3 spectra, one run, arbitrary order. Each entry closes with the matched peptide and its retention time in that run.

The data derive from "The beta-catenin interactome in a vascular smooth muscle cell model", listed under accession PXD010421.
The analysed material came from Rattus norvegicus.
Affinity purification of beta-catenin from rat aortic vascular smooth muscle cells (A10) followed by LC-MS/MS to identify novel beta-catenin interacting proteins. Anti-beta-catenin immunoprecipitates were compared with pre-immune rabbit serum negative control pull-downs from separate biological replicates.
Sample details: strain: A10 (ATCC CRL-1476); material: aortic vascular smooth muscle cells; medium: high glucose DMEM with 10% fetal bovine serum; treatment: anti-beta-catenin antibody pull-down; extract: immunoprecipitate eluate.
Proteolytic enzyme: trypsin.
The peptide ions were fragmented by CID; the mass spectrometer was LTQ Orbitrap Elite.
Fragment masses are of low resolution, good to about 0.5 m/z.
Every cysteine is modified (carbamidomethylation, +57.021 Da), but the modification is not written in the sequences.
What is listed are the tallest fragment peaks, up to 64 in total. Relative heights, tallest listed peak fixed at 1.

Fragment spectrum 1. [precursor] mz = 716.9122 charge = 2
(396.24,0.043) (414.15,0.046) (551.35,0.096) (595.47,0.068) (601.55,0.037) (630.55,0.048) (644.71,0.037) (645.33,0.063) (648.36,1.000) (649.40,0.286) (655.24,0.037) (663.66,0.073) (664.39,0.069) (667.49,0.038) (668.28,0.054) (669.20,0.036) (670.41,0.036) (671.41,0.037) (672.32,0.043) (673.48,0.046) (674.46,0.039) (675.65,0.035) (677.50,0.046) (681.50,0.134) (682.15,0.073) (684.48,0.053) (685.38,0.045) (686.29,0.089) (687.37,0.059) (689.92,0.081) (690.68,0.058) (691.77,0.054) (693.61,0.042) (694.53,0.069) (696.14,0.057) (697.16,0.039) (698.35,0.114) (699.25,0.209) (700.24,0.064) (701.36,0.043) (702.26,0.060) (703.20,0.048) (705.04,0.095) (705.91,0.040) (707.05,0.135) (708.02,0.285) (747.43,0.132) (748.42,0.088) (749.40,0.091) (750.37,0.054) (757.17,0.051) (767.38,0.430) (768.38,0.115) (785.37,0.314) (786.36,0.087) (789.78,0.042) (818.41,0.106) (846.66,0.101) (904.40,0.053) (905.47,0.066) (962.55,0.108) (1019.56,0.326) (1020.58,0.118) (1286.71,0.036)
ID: GSVGIGGSAVPPPPIK
Confidence in the match: 99%
Marked peaks: 551.35 = y5, 648.36 = y6, 747.43 = y7, 818.41 = y8, 905.47 = y9, 962.55 = y10, 1019.56 = y11, 595.47 = y13++, 414.15 = b5, 686.29 = b9, 785.37 = b10, 1286.71 = b15, 396.24 = b5-H2O, 668.28 = b9-H2O, 767.38 = b10-H2O, 708.02 = precursor-H2O++, 649.40 = y6 13C, 768.38 = b10-H2O 13C, 786.36 = b10 13C, 1020.58 = y11 13C
RT (min): 49.8

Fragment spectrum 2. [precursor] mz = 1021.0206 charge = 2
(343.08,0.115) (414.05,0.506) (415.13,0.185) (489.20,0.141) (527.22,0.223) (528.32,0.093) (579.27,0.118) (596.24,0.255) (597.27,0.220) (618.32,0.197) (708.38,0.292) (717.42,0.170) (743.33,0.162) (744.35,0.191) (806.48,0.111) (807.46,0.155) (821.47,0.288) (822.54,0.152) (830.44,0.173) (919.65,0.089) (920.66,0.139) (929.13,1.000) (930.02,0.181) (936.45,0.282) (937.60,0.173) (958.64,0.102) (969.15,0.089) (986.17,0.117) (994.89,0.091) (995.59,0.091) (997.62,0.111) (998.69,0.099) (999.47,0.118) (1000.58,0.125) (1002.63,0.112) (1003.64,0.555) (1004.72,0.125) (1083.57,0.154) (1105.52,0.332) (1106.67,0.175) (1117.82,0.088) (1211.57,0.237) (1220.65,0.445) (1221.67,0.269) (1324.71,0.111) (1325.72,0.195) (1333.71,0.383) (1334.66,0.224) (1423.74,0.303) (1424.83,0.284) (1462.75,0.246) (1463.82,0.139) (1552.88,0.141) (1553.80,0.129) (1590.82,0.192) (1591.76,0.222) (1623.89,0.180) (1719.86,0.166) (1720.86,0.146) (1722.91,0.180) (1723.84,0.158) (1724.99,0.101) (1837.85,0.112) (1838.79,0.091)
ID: ALHEQEIDFQLVEAVDGK
Confidence in the match: 99%
Marked peaks: 489.20 = y5, 618.32 = y6, 717.42 = y7, 830.44 = y8, 958.64 = y9, 1105.52 = y10, 1220.65 = y11, 1333.71 = y12, 1462.75 = y13, 1590.82 = y14, 1719.86 = y15, 929.13 = y16++, 579.27 = b5, 708.38 = b6, 821.47 = b7, 936.45 = b8, 1083.57 = b9, 1211.57 = b10, 1324.71 = b11, 1423.74 = b12, 1552.88 = b13, 1623.89 = b14, 1722.91 = b15, 1837.85 = b16, 822.54 = b7 13C, 937.60 = b8 13C, 1106.67 = y10 13C, 1221.67 = y11 13C, 1334.66 = y12 13C, 1424.83 = b12 13C, 1463.82 = y13 13C, 1553.80 = b13 13C, 1591.76 = y14 13C, 1720.86 = y15 13C, 1723.84 = b15 13C, 1838.79 = b16 13C
RT (min): 83.2

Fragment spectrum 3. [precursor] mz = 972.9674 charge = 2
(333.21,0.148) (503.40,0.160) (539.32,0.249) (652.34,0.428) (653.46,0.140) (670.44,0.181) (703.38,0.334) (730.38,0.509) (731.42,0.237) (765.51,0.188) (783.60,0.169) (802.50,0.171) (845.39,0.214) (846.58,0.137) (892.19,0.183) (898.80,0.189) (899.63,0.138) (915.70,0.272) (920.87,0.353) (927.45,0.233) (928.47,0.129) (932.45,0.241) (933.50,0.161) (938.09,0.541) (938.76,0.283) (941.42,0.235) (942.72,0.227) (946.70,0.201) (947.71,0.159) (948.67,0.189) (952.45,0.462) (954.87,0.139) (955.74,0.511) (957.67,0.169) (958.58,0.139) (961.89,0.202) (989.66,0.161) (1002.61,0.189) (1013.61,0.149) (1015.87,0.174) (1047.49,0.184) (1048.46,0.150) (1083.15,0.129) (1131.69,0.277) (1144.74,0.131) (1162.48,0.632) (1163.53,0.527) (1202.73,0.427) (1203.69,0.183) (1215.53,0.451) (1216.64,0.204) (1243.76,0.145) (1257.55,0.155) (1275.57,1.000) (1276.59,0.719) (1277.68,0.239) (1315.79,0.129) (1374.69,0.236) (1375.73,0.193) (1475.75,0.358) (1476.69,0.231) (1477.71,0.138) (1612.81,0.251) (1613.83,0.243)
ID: AGEVITVLDDSDPNWWK
Confidence in the match: 99%
Marked peaks: 333.21 = y2, 730.38 = y5, 845.39 = y6, 932.45 = y7, 1047.49 = y8, 1162.48 = y9, 1275.57 = y10, 1374.69 = y11, 1475.75 = y12, 670.44 = b7, 783.60 = b8, 1013.61 = b10, 1215.53 = b12, 1612.81 = b15, 1257.55 = y10-H2O, 652.34 = b7-H2O, 765.51 = b8-H2O, 653.46 = b7-H2O 13C, 731.42 = y5 13C, 846.58 = y6 13C, 933.50 = y7 13C, 1048.46 = y8 13C, 1163.53 = y9 13C, 1216.64 = b12 13C, 1276.59 = y10 13C, 1375.73 = y11 13C, 1476.69 = y12 13C, 1613.83 = b15 13C
RT (min): 101.5